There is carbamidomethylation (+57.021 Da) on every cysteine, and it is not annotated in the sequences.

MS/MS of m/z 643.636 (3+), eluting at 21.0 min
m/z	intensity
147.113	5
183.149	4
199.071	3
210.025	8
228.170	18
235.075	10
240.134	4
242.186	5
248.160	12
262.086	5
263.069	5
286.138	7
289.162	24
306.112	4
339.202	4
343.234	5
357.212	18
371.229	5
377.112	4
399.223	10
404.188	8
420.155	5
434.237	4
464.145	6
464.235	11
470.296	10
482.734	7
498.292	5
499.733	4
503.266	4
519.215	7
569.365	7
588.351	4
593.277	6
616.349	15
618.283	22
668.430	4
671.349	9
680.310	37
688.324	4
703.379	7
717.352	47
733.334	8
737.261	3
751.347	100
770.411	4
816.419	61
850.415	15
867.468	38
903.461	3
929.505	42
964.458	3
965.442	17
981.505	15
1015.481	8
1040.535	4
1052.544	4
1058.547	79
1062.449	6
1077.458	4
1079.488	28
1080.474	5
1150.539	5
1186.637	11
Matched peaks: 147.113 = y1 +K, 248.160 = y2 +T, 464.235 = y4 +SE, 593.277 = y5 +E, 680.310 = y6 +S, 751.347 = y7 +A, 850.415 = y8 +V, 965.442 = y9 +D, 242.186 = b2 +KL, 343.234 = b3 +T, 503.266 = b4 +C, 616.349 = b5 +L, 703.379 = b6 +S, 964.458 = b8 +NM(ox), 482.734 = b8²⁺, 1079.488 = b9 +D, 733.334 = b13²⁺, 1015.481 = b9-CH4SO, 588.351 = a5, 286.138 = internal DVA, 377.112 = internal NM(ox)D, 464.145 = internal SNM(ox)D
Putative peptide: KLTCLSNM(ox)DVASESETK (very high)
Modified residues: oxidation on M8
Elemental formula: C77H133N21O32S2
Bond coverage: 13 of 16
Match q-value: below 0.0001
Protein match: Aminopeptidase (SMACR_00380, A0A8S8ZP02)
Species: Sordaria macrospora
Observed mass: 1927.886 Da
Probable co-eluting peptide: VKEIVVVDDNR (2+, m/z 643.36): 228.170 = b2, 289.162 = y2, 357.212 = b3, 404.188 = y3, 470.296 = b4, 519.215 = y4, 569.365 = b5, 618.283 = y5, 668.430 = b6, 717.352 = y6, 816.419 = y7, 929.505 = y8, 1058.547 = y9, 1186.637 = y10

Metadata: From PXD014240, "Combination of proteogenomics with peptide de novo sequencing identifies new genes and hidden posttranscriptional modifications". Sample organism: Sordaria macrospora. Sample details: strain: R19027 (wild type); genotype: wild type; genome: PRJNA391581; material: mycelium; time: 7 days; medium: BMM liquid medium; method: trypsin digestion, pH 8. Peptides were generated by digestion with trypsin.